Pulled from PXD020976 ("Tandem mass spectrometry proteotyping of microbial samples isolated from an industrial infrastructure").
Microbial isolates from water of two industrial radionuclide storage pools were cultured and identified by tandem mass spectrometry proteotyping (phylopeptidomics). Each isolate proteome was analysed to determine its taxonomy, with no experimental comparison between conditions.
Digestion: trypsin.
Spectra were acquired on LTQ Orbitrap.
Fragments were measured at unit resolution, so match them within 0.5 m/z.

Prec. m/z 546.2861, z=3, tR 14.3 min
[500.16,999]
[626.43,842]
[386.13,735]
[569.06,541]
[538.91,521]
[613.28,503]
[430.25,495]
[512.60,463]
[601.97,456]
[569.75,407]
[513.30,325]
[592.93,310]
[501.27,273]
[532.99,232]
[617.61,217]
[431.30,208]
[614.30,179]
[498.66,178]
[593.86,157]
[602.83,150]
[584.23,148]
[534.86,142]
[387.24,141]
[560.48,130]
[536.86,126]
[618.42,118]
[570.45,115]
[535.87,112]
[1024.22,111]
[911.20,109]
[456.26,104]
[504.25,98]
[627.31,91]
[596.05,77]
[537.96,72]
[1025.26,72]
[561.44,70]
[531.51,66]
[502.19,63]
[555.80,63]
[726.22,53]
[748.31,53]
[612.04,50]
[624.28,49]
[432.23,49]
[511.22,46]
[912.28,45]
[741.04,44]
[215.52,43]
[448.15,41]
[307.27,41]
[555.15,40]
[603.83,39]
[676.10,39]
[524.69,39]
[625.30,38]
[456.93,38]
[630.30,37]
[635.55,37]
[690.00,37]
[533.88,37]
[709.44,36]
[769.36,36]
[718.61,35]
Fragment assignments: 500.16 y4; 626.43 b11^2+; 386.13 y3; 569.06 b10^2+; 613.28 y5; 430.25 b4-H2O; 512.60 b9^2+; 501.27 y4 isotope; 614.30 y5 isotope; 387.24 y3 isotope; 560.48 b10-H2O^2+; 1024.22 b9; 911.20 b8; 456.26 b8^2+; 504.25 b9-NH3^2+ or b9-H2O^2+; 1025.26 b9 isotope; 726.22 y6; 748.31 b7; 912.28 b8 isotope; 741.04 y12^2+; 448.15 b4; 307.27 y5^2+; 769.36 y13^2+
Sequence: VGYKDGQYLLNPNR - 0.99
Formula: C73H113N21O22
Cleavages seen: 8 of 13
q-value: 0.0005
Neutral mass: 1635.836 Da
Residues the ladder does not order: Y3-K4, D5-Q7, P12-R14